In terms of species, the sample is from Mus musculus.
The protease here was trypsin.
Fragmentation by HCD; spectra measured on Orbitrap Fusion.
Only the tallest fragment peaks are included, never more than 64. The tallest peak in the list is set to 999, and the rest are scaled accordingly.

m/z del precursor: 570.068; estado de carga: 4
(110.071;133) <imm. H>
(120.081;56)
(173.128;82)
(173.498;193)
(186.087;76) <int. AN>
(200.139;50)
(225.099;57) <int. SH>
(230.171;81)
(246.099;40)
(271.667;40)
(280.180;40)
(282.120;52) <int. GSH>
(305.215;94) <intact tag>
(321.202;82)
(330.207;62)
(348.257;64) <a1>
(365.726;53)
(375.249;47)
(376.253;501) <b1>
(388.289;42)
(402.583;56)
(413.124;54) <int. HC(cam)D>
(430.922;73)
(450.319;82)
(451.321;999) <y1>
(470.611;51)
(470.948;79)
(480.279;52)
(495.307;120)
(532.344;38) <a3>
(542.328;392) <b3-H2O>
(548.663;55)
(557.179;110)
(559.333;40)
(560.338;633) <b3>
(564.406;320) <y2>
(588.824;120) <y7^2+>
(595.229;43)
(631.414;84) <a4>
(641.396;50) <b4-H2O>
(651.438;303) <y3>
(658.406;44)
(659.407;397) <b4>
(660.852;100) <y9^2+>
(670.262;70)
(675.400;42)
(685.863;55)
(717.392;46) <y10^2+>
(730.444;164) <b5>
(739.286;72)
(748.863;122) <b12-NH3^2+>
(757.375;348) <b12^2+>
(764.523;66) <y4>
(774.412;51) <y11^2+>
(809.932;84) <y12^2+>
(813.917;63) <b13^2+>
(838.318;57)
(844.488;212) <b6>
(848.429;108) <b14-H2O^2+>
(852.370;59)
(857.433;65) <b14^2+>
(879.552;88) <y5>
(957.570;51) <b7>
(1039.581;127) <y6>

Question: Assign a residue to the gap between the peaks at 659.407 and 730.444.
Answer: The peaks are 71.037 apart, matching alanine (A) with residue mass 71.037.

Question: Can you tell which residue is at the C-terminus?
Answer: K, lysine.

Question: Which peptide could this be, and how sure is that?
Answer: {"(tmtpro)-APSVANIGSHC(cam)DLSLK(tmtpro)": "almost certain, 99%"}

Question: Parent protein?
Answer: Filamin-A (Flna, Q8BTM8), residues 2150 to 2165.

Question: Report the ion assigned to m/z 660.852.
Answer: The ion y9^2+ accounts for m/z 660.852: the last 9 residues (GSHCDLSLK), charge 2+.